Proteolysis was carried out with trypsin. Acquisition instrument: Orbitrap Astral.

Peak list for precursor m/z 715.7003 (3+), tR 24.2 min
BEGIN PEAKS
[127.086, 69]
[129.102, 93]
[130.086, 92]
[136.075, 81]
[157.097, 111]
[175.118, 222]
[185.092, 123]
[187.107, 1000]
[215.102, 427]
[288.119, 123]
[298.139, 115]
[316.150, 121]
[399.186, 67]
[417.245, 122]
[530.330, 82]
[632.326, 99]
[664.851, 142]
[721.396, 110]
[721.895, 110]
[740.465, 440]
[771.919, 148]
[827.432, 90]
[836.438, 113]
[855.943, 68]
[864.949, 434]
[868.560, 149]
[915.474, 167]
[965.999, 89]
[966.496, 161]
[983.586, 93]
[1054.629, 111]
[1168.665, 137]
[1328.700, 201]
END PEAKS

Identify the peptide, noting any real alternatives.
#1 DVTTGETLC(+57.02)NADKPIILER [firm]

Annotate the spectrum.
175.118 [y1] | 187.107 [a2] | 215.102 [b2] | 288.119 [int TGE] | 298.139 [b3-H2O] | 316.150 [b3] | 399.186 [b4-H2O] | 417.245 [y3] | 530.330 [y4] | 664.851 [y11++] | 721.396 [y12++] | 721.895 [y12++ 13C] | 740.465 [y6] | 771.919 [y13++] | 827.432 [y14-H2O++] | 836.438 [y14++] | 855.943 [y15-H2O++] | 864.949 [y15++] | 868.560 [y7] | 915.474 [y16++] | 965.999 [y17++] | 966.496 [y17++ 13C] | 983.586 [y8] | 1054.629 [y9] | 1168.665 [y10] | 1328.700 [y11]

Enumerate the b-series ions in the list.
b2 and b3.